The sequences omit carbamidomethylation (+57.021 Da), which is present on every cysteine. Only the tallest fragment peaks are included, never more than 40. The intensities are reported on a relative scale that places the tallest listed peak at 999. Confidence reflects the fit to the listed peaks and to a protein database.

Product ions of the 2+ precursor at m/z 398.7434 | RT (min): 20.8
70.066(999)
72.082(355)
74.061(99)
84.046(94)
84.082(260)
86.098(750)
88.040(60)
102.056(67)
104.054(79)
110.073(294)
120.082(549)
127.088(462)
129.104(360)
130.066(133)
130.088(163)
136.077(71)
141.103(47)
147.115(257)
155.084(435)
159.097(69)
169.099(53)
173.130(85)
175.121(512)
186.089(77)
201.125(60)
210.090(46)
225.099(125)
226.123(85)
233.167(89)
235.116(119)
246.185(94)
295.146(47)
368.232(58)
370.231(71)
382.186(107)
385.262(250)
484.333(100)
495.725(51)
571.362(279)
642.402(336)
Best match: GPASVPLR
Est. probability: 0.99
Alternative assignments: none
Mods: none
Formula: C35H61N11O10
Monoisotopic mass: 795.4603 Da
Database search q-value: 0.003
Protein: Protein disulfide-isomerase A3 (PDIA3, P30101)
Position in protein: 133-140
Species: Homo sapiens
Neutral mass: 795.472 Da
Cleavage: one end was not made by the enzyme
What each peak is:
70.066(999) <imm P>
72.082(355) <imm V>
74.061(99) <none>
84.046(94) <none>
84.082(260) <none>
86.098(750) <imm L/I>
88.040(60) <none>
102.056(67) <none>
104.054(79) <none>
110.073(294) <none>
120.082(549) <none>
127.088(462) <a2>
129.104(360) <none>
130.066(133) <none>
130.088(163) <none>
136.077(71) <none>
141.103(47) <internal PA-CO>
147.115(257) <none>
155.084(435) <b2>
159.097(69) <none>
169.099(53) <internal PA>
173.130(85) <none>
175.121(512) <y1>
186.089(77) <none>
201.125(60) <none>
210.090(46) <none>
225.099(125) <none>
226.123(85) <b3>
233.167(89) <none>
235.116(119) <none>
246.185(94) <none>
295.146(47) <b4-H2O>
368.232(58) <y3-NH3>
370.231(71) <y7²⁺>
382.186(107) <none>
385.262(250) <y3>
484.333(100) <y4>
495.725(51) <none>
571.362(279) <y5>
642.402(336) <y6>

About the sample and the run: Sample: Homo sapiens. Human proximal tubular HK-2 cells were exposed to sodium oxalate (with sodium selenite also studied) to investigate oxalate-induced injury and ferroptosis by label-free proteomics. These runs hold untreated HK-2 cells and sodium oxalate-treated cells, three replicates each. Digest: trypsin. The fragmentation method was HCD, and the measurements were made on Q Exactive.